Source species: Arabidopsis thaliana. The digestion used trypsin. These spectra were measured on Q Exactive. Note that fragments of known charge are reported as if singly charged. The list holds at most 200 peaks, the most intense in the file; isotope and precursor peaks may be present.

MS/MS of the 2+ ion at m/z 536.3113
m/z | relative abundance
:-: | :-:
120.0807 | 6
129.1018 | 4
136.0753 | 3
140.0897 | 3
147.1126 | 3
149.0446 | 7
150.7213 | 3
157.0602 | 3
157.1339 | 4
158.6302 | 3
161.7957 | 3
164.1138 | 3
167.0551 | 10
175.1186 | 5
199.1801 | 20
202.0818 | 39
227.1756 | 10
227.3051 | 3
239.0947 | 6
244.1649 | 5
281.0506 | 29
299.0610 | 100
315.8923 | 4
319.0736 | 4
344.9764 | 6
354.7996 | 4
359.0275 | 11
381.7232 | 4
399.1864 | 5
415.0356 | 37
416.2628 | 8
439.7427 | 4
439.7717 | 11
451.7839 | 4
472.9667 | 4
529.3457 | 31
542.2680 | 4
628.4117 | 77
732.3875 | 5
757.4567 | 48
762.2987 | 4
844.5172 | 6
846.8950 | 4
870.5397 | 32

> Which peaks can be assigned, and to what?
175.12 is y1; 199.18 is int LL-CO; 202.08 is b2; 227.18 is int LL; 416.26 is y3; 529.35 is y4; 628.41 is y5; 757.46 is y6; 870.54 is y7

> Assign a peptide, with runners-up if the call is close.
SNLEVLLQR
Posterior probability: 0.99

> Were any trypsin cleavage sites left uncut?
No.

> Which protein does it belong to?
Vacuolar protein sorting-associated protein 51 homolog (VPS51, Q0WQ75), residues 61 to 69 (shared; other genes: 3).

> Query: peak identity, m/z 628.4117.
The peak at m/z 628.4117 comes from y5, that is, the last 5 residues (VLLQR), charge 1+.